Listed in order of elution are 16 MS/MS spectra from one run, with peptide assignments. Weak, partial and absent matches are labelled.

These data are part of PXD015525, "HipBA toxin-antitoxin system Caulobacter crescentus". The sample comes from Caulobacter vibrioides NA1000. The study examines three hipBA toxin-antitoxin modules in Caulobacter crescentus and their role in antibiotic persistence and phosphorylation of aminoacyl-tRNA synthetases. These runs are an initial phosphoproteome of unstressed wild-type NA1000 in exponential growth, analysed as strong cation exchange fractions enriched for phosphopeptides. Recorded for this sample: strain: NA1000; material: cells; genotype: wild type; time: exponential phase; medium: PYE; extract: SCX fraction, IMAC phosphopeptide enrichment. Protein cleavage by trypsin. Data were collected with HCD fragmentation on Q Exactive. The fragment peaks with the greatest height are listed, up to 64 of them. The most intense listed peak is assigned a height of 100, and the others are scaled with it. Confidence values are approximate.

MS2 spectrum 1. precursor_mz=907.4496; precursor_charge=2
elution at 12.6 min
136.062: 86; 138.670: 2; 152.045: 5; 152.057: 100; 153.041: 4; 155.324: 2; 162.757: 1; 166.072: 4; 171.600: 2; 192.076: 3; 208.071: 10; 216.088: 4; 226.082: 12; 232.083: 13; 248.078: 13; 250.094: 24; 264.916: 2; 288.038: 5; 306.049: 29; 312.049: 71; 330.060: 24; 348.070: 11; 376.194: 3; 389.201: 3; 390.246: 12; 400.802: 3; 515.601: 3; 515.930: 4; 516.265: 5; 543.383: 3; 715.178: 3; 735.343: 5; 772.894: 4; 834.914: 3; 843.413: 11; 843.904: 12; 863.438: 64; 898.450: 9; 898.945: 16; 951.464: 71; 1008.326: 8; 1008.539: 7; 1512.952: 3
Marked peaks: 390.246 [y3], 863.438 [y7], 898.450 [p-H2O++], 898.945 [p-NH3++], 951.464 [b10]
Best hit: RTAPGGQPADPNFDRSK 0.60; something unlisted 0.40

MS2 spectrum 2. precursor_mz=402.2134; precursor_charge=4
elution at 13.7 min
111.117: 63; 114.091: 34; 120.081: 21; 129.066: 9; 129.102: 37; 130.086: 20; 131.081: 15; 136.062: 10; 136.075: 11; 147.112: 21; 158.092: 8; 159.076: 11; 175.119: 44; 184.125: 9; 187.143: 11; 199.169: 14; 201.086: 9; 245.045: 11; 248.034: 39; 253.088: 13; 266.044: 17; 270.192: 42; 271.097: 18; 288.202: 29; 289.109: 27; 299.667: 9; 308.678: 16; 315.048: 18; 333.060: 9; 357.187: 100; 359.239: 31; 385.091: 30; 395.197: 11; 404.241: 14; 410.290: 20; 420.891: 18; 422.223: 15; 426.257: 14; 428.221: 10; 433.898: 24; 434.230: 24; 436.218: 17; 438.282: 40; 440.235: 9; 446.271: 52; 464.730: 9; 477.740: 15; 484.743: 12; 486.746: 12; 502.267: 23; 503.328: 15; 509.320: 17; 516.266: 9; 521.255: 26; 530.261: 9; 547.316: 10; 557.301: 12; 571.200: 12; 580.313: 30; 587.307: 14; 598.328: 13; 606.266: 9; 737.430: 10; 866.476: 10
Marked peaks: 158.092 [y1-NH3], 175.119 [y1], 270.192 [y2-H2O], 288.202 [y2], 357.187 [b6++], 359.239 [y3], 436.218 [b8++], 446.271 [y4], 477.740 [b9-H2O++], 486.746 [b9++], 521.255 [b10-H2O++], 530.261 [b10++], 547.316 [y5]
Best hit: GRDRLDSATSTSALR 0.99
Calculated mass: 1604.8230 Da
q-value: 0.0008
Order taken from the database: G1-D6, S7-A8

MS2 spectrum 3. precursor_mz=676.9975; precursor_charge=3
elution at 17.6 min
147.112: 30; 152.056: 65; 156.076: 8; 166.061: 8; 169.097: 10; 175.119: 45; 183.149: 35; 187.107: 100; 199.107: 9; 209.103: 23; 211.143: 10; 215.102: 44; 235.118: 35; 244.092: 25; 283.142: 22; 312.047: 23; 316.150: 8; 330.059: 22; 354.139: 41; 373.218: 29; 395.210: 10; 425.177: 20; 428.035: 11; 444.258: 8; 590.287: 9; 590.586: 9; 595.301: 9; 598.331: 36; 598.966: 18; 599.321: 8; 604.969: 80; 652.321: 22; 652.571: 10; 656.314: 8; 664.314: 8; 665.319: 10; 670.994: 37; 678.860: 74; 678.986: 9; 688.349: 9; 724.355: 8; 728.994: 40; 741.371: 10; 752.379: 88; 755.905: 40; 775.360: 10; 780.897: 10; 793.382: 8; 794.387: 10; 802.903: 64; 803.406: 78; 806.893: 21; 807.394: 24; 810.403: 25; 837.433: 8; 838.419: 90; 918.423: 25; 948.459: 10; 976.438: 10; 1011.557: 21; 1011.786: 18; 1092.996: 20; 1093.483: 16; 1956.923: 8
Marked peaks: 175.119 [y1], 354.139 [b3], 425.177 [b4], 590.287 [y10++], 604.969 [y16+++], 670.994 [p-H2O+++], 724.355 [y6], 752.379 [y13++], 794.387 [y14-NH3++], 802.903 [y14++], 803.406 [y14++ 13C], 838.419 [y15++]
Best hit: TDHATPNLPSRDFETTAR 0.90
Calculated mass: 2027.9661 Da
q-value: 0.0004
Protein's organism: Caulobacter vibrioides
Order taken from the database: T1-D2, P6-L8, P9-D12, F13-A17

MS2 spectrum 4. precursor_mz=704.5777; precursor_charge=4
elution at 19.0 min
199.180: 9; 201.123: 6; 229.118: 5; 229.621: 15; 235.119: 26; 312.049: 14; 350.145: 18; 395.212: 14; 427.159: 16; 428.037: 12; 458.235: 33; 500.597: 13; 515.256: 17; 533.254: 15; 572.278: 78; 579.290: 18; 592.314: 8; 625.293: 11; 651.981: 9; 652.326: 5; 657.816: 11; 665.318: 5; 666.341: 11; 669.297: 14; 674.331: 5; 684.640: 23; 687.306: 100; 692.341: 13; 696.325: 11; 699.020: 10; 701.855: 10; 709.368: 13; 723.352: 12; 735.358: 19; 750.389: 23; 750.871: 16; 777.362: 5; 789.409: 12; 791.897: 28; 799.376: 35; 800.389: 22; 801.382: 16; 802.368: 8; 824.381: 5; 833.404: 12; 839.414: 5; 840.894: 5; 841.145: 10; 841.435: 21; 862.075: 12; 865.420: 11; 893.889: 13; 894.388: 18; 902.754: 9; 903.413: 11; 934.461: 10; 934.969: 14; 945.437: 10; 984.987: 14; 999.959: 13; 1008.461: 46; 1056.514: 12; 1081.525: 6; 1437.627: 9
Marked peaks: 201.123 [internal LD-CO], 229.118 [internal LD], 229.621 [y4++], 235.119 [internal PH], 350.145 [internal PHD], 395.212 [b7++], 458.235 [y4], 515.256 [y5], 572.278 [y6], 579.290 [b5], 669.297 [y7-H2O], 687.306 [y7], 800.389 [y8], 1008.461 [b18++], 1081.525 [b9]
Best hit: TKPHDPLYEPHLDGQDGDLDGGPGER 0.90
Calculated mass: 2814.2845 Da
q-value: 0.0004
Protein's organism: Caulobacter vibrioides
Order taken from the database: T1-D5, P6-L7, Y8-E9, P10-D18, P23-R26

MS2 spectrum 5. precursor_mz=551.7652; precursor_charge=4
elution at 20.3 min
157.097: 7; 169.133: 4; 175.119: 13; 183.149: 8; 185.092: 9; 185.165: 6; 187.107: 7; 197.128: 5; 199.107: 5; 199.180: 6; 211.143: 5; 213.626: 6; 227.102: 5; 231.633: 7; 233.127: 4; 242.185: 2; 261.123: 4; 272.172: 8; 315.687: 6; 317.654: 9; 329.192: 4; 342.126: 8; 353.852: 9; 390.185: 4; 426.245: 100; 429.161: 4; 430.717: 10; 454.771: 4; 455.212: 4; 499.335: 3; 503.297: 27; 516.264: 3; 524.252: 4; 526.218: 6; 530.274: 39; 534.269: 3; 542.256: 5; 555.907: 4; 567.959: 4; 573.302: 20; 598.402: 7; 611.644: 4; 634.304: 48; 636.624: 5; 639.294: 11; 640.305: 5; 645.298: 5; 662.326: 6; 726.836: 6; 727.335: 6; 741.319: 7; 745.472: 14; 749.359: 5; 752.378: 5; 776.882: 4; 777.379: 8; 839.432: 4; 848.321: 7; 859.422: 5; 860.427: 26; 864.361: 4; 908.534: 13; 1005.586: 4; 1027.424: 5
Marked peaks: 175.119 [y1], 183.149 [a2], 211.143 [b2], 213.626 [y4++], 272.172 [y2], 329.192 [y3], 342.126 [internal PED], 353.852 [y10+++], 426.245 [y4], 429.161 [internal SPED], 455.212 [internal PEDI], 530.274 [y10++], 634.304 [internal PRHGAD], 639.294 [b6], 645.298 [y12++], 726.836 [y13++], 727.335 [y13++ 13C], 752.378 [b7]
Best hit: LPSPEDIYDDPRHGADPGPR 0.90
Calculated mass: 2203.0294 Da
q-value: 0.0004
Protein's organism: Caulobacter vibrioides
Order taken from the database: L1-P2, S3-D6, P11-D16

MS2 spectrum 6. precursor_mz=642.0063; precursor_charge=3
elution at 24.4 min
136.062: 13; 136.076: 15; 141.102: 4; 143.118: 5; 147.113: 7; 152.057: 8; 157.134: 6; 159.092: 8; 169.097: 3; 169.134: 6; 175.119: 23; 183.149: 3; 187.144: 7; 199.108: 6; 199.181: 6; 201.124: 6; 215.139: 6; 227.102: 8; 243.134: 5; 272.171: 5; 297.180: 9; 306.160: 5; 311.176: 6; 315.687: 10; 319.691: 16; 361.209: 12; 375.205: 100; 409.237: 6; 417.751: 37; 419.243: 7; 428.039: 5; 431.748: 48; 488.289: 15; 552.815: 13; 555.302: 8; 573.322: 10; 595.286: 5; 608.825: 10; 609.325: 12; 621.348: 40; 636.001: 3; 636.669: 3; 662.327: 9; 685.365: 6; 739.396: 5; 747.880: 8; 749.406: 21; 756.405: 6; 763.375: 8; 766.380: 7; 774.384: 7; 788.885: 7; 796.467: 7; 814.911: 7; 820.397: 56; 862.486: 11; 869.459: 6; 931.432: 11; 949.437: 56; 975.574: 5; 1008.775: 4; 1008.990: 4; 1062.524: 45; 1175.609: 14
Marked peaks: 175.119 [y1], 201.124 [a2], 215.139 [internal LE-CO], 243.134 [internal LE], 306.160 [y2], 311.176 [b5++], 375.205 [b6++], 419.243 [y3], 431.748 [b7++], 488.289 [b8++], 552.815 [b9++], 621.348 [b5], 636.001 [p-H2O+++], 662.327 [y5], 749.406 [b6], 763.375 [y6], 820.397 [y7], 862.486 [b7], 931.432 [y8-H2O], 949.437 [y8], 975.574 [b8], 1062.524 [y9], 1175.609 [y10]
Best hit: DLRVHQILEGTNEIMR 0.99
Calculated mass: 1922.9996 Da
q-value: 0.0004
Protein's organism: Caulobacter vibrioides
Order taken from the database: D1-H5, N12-E13

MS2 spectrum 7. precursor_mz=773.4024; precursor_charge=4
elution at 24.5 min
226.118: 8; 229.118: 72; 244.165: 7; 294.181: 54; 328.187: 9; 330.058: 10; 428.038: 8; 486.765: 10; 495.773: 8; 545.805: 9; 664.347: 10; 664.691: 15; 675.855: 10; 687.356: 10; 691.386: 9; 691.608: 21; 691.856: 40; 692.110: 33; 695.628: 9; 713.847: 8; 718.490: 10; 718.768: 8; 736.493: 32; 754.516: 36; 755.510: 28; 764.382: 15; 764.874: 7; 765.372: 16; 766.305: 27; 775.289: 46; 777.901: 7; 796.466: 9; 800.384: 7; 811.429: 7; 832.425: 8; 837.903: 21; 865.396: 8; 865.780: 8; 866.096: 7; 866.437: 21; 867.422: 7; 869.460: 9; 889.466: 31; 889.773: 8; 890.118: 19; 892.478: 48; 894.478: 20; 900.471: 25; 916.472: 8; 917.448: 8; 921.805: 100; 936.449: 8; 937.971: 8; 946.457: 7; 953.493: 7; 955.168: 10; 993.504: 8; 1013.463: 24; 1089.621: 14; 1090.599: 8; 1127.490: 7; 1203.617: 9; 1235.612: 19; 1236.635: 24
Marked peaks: 229.118 [b2], 294.181 [y2], 328.187 [b3], 691.608 [y26++++], 691.856 [y26++++ 13C], 692.110 [y26++++ 13C2], 713.847 [y13++], 764.382 [y14++], 837.903 [y15++], 865.780 [y24+++], 889.466 [y25+++], 892.478 [y8], 921.805 [y26+++], 937.971 [y17++]
Best hit: LDVPATPRPAPTTVFTSM(+15.99)DGKPTTLADFK 0.90
Calculated mass: 3089.5743 Da
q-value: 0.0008
Protein's organism: Caulobacter vibrioides
Order taken from the database: L1-D2, T6-T12, T13-V14, S17-K21, P22-D27, F28-K29

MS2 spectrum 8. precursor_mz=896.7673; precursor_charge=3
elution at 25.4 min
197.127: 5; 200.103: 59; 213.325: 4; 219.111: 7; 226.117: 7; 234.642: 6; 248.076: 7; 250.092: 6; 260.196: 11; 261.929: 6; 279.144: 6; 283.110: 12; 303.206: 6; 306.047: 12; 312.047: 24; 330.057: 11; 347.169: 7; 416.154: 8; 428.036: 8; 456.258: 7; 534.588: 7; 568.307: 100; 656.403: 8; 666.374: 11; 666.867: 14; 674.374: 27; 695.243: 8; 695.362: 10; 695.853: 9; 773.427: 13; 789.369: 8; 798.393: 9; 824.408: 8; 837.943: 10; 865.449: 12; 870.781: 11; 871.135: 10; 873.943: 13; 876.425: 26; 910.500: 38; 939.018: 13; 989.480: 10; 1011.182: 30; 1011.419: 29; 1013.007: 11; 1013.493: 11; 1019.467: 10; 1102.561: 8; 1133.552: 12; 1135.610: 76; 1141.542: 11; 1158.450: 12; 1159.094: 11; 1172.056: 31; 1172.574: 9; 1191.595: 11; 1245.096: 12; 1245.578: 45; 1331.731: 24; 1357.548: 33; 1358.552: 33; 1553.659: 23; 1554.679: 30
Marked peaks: 197.127 [internal PV], 200.103 [b2], 226.117 [internal PQ], 260.196 [y2], 347.169 [b3], 416.154 [internal YDH], 568.307 [y10++], 666.374 [y12++], 674.374 [y6], 773.427 [y7], 873.943 [y15++], 910.500 [y8], 1013.007 [y17++], 1135.610 [y10], 1245.096 [y21++], 1331.731 [y12], 1357.548 [b11], 1358.552 [b11 13C], 1553.659 [b13]
Best hit: AQFSMVYDHYDPVPQHVADEVIK 0.90
Calculated mass: 2687.2690 Da
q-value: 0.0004
Protein's organism: Caulobacter vibrioides
Order taken from the database: A1-Q2, S4-V6, Y7-D8, H9-D11, P12-V13, P14-Q15, A18-V21, I22-K23

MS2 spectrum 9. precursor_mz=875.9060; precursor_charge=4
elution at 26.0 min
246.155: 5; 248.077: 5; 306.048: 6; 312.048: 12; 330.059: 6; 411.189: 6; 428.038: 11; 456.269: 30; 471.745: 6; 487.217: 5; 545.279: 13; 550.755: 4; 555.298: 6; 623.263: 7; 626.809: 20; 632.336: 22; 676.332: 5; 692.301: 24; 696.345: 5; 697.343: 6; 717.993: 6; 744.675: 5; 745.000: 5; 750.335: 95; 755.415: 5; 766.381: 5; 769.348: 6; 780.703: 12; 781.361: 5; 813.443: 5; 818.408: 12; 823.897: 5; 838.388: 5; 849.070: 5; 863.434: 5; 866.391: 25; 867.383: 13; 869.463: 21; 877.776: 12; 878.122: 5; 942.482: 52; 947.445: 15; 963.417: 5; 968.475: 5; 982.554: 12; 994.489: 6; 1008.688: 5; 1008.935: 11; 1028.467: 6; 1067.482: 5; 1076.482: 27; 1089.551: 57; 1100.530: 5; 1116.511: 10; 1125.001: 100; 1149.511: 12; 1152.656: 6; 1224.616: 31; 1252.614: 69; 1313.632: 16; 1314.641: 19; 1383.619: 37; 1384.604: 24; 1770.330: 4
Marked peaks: 246.155 [y2], 411.189 [internal PPES], 456.269 [b3], 471.745 [b7++], 487.217 [internal PPYE], 545.279 [b8++], 623.263 [internal PPESPD], 626.809 [b9++], 632.336 [y6], 692.301 [y13++], 717.993 [y21+++], 750.335 [y22+++], 813.443 [b6], 818.408 [y8], 942.482 [b7], 947.445 [y9], 963.417 [y19++], 1067.482 [y21-H2O++], 1076.482 [y21++], 1089.551 [b8], 1125.001 [y22++], 1149.511 [y11], 1224.616 [a9], 1252.614 [b9], 1383.619 [y13]
Best hit: RWIPPYEFYPPESPDSGVPHSDEADLSGEAR 0.90
Calculated mass: 3499.5957 Da
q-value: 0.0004
Protein's organism: Caulobacter vibrioides
Order taken from the database: R1-I3, P4-Y6, P11-E12, S13-V18, P19-H20, S21-D22, A24-D25, L26-E29, A30-R31

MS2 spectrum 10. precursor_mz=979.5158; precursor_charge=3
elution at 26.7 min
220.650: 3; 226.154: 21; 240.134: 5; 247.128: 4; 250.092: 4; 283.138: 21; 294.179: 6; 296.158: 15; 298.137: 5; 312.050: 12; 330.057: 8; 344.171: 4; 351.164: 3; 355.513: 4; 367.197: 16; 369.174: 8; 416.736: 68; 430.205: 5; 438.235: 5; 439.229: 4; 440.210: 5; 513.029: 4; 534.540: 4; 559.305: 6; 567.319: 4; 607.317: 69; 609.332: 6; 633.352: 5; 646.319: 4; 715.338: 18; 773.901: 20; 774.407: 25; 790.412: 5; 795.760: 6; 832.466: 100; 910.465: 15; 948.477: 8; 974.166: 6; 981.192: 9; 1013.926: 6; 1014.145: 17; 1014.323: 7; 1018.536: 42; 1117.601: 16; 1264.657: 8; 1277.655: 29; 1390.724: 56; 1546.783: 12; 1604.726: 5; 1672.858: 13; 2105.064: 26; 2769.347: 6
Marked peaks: 226.154 [internal PK], 247.128 [y4-NH3++], 283.138 [internal PAN], 296.158 [b3], 298.137 [internal PAE], 367.197 [b4], 416.736 [y7++], 430.205 [internal PANF], 438.235 [b5], 439.229 [y3], 559.305 [y10++], 607.317 [y5], 773.901 [y14++], 774.407 [y14++ 13C], 832.466 [y7], 910.465 [b18++], 1018.536 [y9], 1117.601 [y10], 1264.657 [y11], 1277.655 [b13], 1390.724 [b14], 1546.783 [y14], 1672.858 [b17], 2105.064 [b21]
Best hit: (-17.03)-QAIAADSALRPAEIPANFVADPKPAYTR 0.90
Calculated mass: 2935.5192 Da
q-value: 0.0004
Protein's organism: Caulobacter vibrioides
Order taken from the database: Q1-I3, D6-E13, P15-N17, A20-D21, P22-K23, P24-A25, Y26-R28

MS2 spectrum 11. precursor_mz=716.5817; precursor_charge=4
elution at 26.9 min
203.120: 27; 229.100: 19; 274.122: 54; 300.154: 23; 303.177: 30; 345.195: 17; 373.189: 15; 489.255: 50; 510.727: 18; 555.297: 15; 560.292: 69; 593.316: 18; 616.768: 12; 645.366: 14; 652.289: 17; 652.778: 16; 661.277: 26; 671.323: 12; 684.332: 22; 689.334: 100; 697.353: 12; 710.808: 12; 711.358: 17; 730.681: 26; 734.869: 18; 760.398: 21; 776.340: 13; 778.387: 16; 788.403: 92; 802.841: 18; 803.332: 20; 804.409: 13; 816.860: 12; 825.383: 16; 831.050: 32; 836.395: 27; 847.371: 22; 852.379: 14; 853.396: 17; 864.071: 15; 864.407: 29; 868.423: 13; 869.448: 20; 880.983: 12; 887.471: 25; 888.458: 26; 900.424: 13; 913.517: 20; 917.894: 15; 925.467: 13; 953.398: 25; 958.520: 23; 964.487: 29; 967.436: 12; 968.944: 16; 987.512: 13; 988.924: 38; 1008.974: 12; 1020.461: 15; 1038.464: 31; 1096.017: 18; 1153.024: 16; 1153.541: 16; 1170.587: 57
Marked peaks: 274.122 [b3], 300.154 [internal VEA], 303.177 [y3], 345.195 [a4], 373.189 [b4], 489.255 [y4], 560.292 [y5], 671.323 [y6-H2O], 689.334 [y6], 730.681 [y21+++], 788.403 [y7], 831.050 [y23+++], 836.395 [y15++], 847.371 [b16++], 864.071 [y24+++], 864.407 [y24+++ 13C], 887.471 [y8], 900.424 [y17++], 968.944 [y18++], 988.924 [b19++], 1038.464 [b20++], 1153.024 [y22++], 1170.587 [y11]
Best hit: AAMVWDGPVHAGRDDDPDAVVEAWGAR 0.90
Calculated mass: 2862.3144 Da
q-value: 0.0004
Protein's organism: Caulobacter vibrioides
Order taken from the database: A1-M3, G7-V9, A11-G12, R13-D16, P17-A19, G25-R27

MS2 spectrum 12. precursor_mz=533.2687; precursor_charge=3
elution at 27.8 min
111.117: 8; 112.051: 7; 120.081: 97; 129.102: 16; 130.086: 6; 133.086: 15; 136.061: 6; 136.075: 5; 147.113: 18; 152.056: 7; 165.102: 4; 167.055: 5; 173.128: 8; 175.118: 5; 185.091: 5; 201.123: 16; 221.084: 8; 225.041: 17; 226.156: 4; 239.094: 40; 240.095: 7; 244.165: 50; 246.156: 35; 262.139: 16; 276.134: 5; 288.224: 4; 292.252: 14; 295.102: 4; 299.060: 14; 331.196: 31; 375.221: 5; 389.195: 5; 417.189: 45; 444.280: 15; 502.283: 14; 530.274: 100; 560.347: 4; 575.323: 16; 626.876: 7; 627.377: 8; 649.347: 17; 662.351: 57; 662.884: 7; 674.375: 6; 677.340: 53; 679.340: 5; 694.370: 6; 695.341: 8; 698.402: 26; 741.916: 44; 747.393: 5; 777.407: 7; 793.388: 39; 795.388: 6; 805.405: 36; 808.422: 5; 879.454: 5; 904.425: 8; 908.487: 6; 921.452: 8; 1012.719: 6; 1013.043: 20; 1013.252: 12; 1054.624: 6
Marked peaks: 120.081 [imm. F], 129.102 [y1-H2O], 130.086 [y1-NH3], 147.113 [y1], 173.128 [internal LS-CO], 185.091 [internal SP], 201.123 [internal LS], 226.156 [y2-H2O], 244.165 [y2], 276.134 [internal FQ], 331.196 [y3], 389.195 [a3], 417.189 [b3], 444.280 [y4], 502.283 [a4], 530.274 [b4], 575.323 [y5], 649.347 [a5], 662.351 [y6], 677.340 [b5], 777.407 [a6], 793.388 [y7], 805.405 [b6], 904.425 [y8-NH3], 921.452 [y8]
Best hit: RMEIFQMSMLSPK 0.99
Calculated mass: 1596.7826 Da
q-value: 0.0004
Protein's organism: Caulobacter vibrioides
Order taken from the database: R1-E3

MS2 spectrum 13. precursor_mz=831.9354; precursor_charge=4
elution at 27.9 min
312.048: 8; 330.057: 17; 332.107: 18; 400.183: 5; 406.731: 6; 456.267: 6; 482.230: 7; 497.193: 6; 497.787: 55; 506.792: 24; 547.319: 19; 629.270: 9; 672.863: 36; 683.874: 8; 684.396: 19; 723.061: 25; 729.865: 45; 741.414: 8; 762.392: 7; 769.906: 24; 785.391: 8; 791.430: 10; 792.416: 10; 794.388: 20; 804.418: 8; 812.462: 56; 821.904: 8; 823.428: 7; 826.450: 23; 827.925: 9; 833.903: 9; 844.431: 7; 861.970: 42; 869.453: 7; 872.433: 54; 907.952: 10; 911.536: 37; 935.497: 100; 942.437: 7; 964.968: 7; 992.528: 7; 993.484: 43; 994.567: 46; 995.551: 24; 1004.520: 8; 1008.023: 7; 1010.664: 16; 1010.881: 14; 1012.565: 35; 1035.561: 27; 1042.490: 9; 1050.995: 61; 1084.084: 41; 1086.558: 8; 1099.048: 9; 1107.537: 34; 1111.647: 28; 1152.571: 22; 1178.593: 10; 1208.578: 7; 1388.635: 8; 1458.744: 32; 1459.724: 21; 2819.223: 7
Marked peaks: 400.183 [internal LDGN], 406.731 [b8++], 456.267 [b9++], 497.787 [b10-H2O++], 506.792 [b10++], 547.319 [b11-H2O++], 684.396 [b6], 729.865 [y12++], 741.414 [b7], 785.391 [y6-H2O], 791.430 [b16++], 794.388 [y13++], 812.462 [b8], 872.433 [y15++], 907.952 [y16++], 911.536 [b9], 964.968 [y17++], 993.484 [y18++], 994.567 [b10-H2O], 995.551 [b10-NH3], 1012.565 [b10], 1042.490 [y19-NH3++], 1050.995 [y19++], 1107.537 [y20++], 1111.647 [b11], 1458.744 [y12]
Best hit: SLRVLDGAVTVLDGNAGVEPQTETVWRQADK 0.90
Calculated mass: 3323.7110 Da
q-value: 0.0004
Protein's organism: Caulobacter vibrioides
Order taken from the database: S1-D6, G17-V18, P20-K31

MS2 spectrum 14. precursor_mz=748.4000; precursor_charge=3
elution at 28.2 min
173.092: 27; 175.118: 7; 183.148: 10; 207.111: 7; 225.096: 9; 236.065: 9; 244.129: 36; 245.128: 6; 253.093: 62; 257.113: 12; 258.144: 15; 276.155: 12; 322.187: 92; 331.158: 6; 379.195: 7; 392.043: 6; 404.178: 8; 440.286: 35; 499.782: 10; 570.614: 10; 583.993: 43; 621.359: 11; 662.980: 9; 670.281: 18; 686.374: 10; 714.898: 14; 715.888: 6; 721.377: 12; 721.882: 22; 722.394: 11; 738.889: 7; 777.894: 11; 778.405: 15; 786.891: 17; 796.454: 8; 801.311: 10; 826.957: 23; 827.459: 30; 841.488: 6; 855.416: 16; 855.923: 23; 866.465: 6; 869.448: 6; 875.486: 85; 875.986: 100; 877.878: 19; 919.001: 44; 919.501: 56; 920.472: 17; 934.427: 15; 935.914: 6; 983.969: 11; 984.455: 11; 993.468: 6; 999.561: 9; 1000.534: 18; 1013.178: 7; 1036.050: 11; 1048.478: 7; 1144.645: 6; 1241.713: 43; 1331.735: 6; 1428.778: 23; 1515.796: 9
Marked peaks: 173.092 [b2], 175.118 [y1], 244.129 [b3], 322.187 [y2], 686.374 [y12++], 738.889 [b15-NH3++], 826.957 [y15++], 827.459 [y15++ 13C], 875.486 [y16++], 875.986 [y16++ 13C], 919.001 [y17++], 919.501 [y17++ 13C], 1000.534 [y18++], 1036.050 [y19++]
Best hit: TAAYSPPIAPTGPIREALDFR 0.90
Calculated mass: 2242.1746 Da
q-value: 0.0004
Protein's organism: Caulobacter vibrioides
Order taken from the database: T1-A2, P7-A9, P10-D19

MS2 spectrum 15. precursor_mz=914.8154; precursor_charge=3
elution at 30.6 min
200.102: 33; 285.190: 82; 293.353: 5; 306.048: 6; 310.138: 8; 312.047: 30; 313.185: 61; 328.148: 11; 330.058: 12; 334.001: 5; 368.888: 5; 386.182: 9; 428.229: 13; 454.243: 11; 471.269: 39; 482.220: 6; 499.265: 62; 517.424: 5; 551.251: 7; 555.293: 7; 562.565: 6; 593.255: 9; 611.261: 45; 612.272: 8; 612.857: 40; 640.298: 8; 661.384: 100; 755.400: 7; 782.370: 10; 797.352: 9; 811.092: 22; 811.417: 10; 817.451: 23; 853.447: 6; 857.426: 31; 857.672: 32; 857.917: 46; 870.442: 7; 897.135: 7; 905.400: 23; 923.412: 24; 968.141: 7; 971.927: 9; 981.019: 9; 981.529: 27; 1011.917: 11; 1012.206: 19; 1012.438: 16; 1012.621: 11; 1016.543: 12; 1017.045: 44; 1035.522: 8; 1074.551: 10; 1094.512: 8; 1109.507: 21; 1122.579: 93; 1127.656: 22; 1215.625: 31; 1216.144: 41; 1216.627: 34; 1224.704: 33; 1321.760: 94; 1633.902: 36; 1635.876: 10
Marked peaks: 200.102 [b3], 285.190 [a4], 310.138 [internal PPD], 313.185 [b4], 328.148 [internal PTE], 428.229 [internal AGIW], 454.243 [internal GIWP], 471.269 [a5], 482.220 [internal PDAPT], 499.265 [b5], 611.261 [internal PDAPTE], 612.857 [y10++], 661.384 [y11++], 782.370 [b8], 817.451 [y15++], 981.019 [y18++], 1016.543 [y19++], 1109.507 [b11], 1122.579 [y21++], 1127.656 [y9], 1215.625 [y22++], 1224.704 [y10], 1321.760 [y11], 1633.902 [y15]
Best hit: AAGIWPDAPTEPGSAPPPDLSWILRK 0.90
Calculated mass: 2741.4177 Da
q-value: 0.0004
Protein's organism: Caulobacter vibrioides
Order taken from the database: A1-G3, P6-D7, P9-E11, P12-A15, P18-K26

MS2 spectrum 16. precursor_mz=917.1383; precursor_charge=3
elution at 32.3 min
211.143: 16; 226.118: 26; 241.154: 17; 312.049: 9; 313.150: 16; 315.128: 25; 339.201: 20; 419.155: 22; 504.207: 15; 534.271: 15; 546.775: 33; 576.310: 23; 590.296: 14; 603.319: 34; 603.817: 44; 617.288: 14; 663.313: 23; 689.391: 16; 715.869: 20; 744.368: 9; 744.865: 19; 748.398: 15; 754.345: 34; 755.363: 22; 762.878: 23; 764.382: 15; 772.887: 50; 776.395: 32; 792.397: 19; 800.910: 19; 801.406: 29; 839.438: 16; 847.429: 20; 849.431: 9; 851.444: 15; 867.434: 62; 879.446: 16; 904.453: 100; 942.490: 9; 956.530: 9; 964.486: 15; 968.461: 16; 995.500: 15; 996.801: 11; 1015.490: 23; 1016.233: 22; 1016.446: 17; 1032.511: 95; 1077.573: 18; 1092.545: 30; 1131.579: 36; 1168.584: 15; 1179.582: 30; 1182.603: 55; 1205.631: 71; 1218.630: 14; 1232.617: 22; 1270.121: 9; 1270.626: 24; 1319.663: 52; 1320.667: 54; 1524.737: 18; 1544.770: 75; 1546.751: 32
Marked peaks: 211.143 [b2], 226.118 [internal QP], 313.150 [internal PQS], 339.201 [internal PLQ], 504.207 [internal PGFSD], 534.271 [y4], 603.319 [b11++], 603.817 [b11++ 13C], 617.288 [b6], 663.313 [y5], 715.869 [b13++], 764.382 [y14-NH3++], 772.887 [y14++], 776.395 [y6], 800.910 [b15-H2O++], 801.406 [b15-NH3++], 839.438 [a8], 847.429 [y7], 849.431 [b8-H2O], 867.434 [b8], 879.446 [y24+++], 904.453 [y8], 964.486 [b9], 1015.490 [y9-NH3], 1032.511 [y9], 1077.573 [b10], 1131.579 [y10], 1205.631 [b11], 1232.617 [y11], 1270.121 [y23++], 1270.626 [y23++ 13C], 1319.663 [y12], 1320.667 [y12 13C], 1544.770 [y14]
Best hit: LPGFSDIHPLQPQSTVQGALELMDR 0.98
Calculated mass: 2748.3905 Da
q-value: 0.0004
Protein's organism: Caulobacter vibrioides
Order taken from the database: G3-D6, I7-H8, P12-Q13, L22-R25